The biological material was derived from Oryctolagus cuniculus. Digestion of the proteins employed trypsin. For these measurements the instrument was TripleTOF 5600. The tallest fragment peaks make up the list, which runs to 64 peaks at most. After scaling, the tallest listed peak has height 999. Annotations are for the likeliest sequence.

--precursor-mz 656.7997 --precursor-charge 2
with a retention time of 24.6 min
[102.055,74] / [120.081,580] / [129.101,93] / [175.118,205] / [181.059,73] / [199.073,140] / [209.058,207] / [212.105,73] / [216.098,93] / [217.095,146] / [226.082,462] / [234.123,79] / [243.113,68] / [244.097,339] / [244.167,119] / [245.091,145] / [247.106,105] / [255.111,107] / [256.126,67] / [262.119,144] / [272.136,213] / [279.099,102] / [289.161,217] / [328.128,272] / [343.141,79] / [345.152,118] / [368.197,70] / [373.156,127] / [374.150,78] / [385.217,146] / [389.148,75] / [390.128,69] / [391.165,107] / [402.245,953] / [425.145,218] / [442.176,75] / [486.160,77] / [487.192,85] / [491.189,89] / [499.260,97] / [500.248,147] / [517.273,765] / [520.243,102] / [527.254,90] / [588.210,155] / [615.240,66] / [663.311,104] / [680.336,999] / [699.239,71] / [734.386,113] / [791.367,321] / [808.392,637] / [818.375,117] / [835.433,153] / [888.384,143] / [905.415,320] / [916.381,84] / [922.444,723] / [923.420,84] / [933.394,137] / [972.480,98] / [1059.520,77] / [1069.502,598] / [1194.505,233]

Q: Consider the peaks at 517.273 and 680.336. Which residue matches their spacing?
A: gap=163.063; residue=tyrosine (Y); residue mass=163.063

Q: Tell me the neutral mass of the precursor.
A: 1311.585 Da, the result of (m/z minus 1.00728) times 2.

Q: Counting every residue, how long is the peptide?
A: Peptide length = 10 residues.

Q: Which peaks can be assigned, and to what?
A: a1 (102.055) | imm F (120.081) | y1 (175.118) | a2 (216.098) | b2-H2O (226.082) | int(NF-CO) (234.123) | b2 (244.097) | int(NF) (262.119) | y2-NH3 (272.136) | int(YD) (279.099) | y2 (289.161) | b3-H2O (373.156) | y3-NH3 (385.217) | b3 (391.165) | y3 (402.245) | b4-H2O (487.192) | y4-H2O (499.260) | y4-NH3 (500.248) | y4 (517.273) | int(QYDL) (520.243) | y5-NH3 (663.311) | y5 (680.336) | y6-NH3 (791.367) | y6 (808.392) | y7-NH3 (905.415) | y7 (922.444) | y8 (1069.502)

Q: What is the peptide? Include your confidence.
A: ENFNQYDLNR, probability 0.99

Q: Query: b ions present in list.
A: b2 and b3.

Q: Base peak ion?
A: The ion y5 gives the peak at m/z 680.336; it corresponds to the last 5 residues (YDLNR), charge 1+.

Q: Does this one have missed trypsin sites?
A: None.

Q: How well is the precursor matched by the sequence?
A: Calculation gives m/z 656.7995, hence an error of +0.4 ppm.